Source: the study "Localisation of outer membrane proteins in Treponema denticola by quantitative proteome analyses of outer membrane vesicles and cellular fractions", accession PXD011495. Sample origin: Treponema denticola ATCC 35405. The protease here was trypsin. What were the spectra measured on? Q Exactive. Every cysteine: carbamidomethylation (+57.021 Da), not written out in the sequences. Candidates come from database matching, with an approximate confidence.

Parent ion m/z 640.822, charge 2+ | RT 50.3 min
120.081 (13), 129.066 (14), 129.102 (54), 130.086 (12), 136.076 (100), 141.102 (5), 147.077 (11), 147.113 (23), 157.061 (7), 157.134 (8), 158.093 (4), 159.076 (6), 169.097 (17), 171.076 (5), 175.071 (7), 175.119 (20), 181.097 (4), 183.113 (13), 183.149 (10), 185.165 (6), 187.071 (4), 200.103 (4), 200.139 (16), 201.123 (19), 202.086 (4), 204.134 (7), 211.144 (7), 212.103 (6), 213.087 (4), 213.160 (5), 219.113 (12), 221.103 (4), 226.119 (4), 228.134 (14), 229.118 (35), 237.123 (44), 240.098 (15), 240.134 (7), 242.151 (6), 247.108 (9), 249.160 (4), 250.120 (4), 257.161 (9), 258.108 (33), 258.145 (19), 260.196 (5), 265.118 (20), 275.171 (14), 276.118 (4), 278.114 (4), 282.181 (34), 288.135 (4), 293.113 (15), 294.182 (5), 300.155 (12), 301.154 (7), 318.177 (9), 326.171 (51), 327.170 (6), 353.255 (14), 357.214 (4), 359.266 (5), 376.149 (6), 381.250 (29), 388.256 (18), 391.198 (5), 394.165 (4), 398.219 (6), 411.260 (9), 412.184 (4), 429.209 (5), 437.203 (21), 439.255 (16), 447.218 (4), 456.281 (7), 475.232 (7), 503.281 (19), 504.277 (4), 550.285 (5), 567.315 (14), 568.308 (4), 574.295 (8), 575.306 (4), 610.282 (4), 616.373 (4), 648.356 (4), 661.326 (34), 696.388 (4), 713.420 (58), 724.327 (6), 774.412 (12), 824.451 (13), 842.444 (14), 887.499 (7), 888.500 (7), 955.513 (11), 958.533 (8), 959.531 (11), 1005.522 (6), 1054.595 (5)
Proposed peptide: SSTYEPLDLQK
Posterior probability: 99%
Modified residues: none; Elemental formula: C56H89N13O21; Monoisotopic mass: 1279.6296 Da; Bond coverage: 8 of 10; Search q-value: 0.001; Species: Treponema denticola; Order taken from the database: Y4-E5
Annotated peaks: immonium Y = 136.076 | y6 = 713.420 | y1-18 = 129.102 | int. PLD = 326.171 | b3-18 = 258.108 | y1 = 147.113 | y4 = 503.281 | y2-17 = 258.145 | y3 = 388.256 | int. PLDL = 439.255 | y2 = 275.171 | int. PLDLQ = 567.315 | y7-18 = 824.451 | y1-17 = 130.086 | a2 = 147.077 | y2-18 = 257.161 | b2 = 175.071 | b2-18 = 157.061 | y8 = 1005.522 | y6(2+) = 357.214 | y5 = 616.373 | b3 = 276.118 | y6-17 = 696.388